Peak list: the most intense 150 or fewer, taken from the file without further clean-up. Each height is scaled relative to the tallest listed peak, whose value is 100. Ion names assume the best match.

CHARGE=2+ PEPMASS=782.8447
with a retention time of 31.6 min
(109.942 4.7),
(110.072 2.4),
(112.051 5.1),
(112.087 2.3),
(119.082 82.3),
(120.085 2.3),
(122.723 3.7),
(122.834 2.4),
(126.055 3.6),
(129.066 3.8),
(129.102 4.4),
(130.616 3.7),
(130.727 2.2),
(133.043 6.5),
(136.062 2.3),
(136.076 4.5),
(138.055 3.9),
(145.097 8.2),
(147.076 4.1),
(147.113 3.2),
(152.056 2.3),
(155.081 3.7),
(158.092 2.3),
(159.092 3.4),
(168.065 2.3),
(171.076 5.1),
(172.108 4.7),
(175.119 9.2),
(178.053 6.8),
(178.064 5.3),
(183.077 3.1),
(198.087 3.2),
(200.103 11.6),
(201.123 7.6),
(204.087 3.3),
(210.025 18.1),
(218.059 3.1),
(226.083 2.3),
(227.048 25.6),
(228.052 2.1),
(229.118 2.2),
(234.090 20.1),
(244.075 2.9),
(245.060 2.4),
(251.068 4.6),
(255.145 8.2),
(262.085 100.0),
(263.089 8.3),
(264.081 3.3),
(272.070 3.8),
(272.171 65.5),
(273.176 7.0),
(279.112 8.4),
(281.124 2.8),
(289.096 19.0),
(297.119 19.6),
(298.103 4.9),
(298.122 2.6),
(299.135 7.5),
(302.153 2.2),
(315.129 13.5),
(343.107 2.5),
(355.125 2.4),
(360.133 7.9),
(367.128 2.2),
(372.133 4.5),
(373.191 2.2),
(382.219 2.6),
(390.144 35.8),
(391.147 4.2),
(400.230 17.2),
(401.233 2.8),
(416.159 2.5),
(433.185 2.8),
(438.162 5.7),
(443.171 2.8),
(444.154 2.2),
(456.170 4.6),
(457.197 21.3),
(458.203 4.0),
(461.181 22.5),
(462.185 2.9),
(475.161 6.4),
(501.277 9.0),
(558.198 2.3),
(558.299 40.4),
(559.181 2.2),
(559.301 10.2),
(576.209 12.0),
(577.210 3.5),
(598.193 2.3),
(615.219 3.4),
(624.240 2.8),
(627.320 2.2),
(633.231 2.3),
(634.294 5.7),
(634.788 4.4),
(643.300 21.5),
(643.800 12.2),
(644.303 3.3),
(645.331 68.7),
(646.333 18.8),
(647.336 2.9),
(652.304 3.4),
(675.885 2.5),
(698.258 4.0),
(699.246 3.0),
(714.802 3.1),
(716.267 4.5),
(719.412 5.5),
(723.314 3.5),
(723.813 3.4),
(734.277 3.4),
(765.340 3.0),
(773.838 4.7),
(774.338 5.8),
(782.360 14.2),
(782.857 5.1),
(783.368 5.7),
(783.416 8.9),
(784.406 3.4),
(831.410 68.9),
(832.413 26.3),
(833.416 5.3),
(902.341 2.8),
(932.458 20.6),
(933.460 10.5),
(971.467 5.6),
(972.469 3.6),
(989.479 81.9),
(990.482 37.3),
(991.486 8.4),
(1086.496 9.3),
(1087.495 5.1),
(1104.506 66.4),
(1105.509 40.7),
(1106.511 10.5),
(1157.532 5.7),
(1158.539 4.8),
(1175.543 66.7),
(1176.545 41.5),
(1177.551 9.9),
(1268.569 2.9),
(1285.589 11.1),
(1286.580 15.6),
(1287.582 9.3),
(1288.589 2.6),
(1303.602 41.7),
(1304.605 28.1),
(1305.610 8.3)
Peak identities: 175.119 = y1 +R, 272.171 = y2 +P, 400.230 = y3 +Q, 501.277 = y4 +T, 558.299 = y5 +G, 645.331 = y6 +S, 831.410 = y7 +W, 932.458 = y8 +T, 989.479 = y9 +G, 1104.506 = y10 +D, 1175.543 = y11 +A, 1303.602 = y12 +Q, 652.304 = y12^2, 262.085 = b2 +TC[+57.0215], 390.144 = b3 +Q, 461.181 = b4 +A, 576.209 = b5 +D, 633.231 = b6 +G, 734.277 = b7 +T, 158.092 = y1-NH3, 255.145 = y2-NH3, 382.219 = y3-H2O, 627.320 = y6-H2O, 971.467 = y9-H2O, 1086.496 = y10-H2O, 1157.532 = y11-H2O, 1285.589 = y12-H2O, 1286.580 = y12-NH3, 643.300 = y12-H2O^2, 723.314 = y13-H2O^2, 244.075 = b2-H2O, 372.133 = b3-H2O, 443.171 = b4-H2O, 444.154 = b4-NH3, 558.198 = b5-H2O, 559.181 = b5-NH3, 615.219 = b6-H2O, 716.267 = b7-H2O, 902.341 = b8-H2O, 234.090 = a2, 433.185 = a4, 773.838 = precursor-H2O^2, 172.108 = int. QA-CO, 200.103 = int. QA, 289.096 = int. C[+57.0215]Q, 315.129 = int. QAD, 360.133 = int. C[+57.0215]QA, 475.161 = int. C[+57.0215]QAD, 112.087 = imm R-NH3, 133.043 = imm C(cam), 159.092 = imm W, 263.089 = b2 M+1, 273.176 = y2 M+1, 391.147 = b3 M+1, 401.233 = y3 M+1, 462.185 = b4 M+1, 559.301 = y5 M+1, 577.210 = b5 M+1, 643.800 = y12-H2O^2 M+1, 644.303 = y12-H2O^2 M+2, 646.333 = y6 M+1, 647.336 = y6 M+2, 723.813 = y13-H2O^2 M+1, 774.338 = precursor-H2O^2 M+1, 832.413 = y7 M+1, 833.416 = y7 M+2, 933.460 = y8 M+1, 972.469 = y9-H2O M+1, 990.482 = y9 M+1, 991.486 = y9 M+2, 1087.495 = y10-H2O M+1, 1105.509 = y10 M+1, 1106.511 = y10 M+2, 1158.539 = y11-H2O M+1, 1176.545 = y11 M+1, 1177.551 = y11 M+2, 1287.582 = y12-NH3 M+1, 1288.589 = y12-NH3 M+2, 1304.605 = y12 M+1, 1305.610 = y12 M+2
First choice: TC[+57.0215]QADGTWSGTQPR, probability 99%
PTMs: carbamidomethylation on C2
Theoretical neutral mass: 1563.6736 Da
Mass error: +0.8 ppm
Matched intensity: 75%
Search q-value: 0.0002
Protein match: Sushi, von Willebrand factor type A, EGF and pentraxin domain-containing protein 1 (PLOB_00031177, A0ABN8MTQ9)
Location: 2217-2230
Taxon: Porites lobata
Neutral mass: 1563.675 Da

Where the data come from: Biological source: Porites lobata. Sample conditions: material: coral fragment; extract: host S9 post-mitochondrial protein fraction, tryptic digest. Digestion of the proteins employed trypsin. Instrument: Q Exactive, HCD.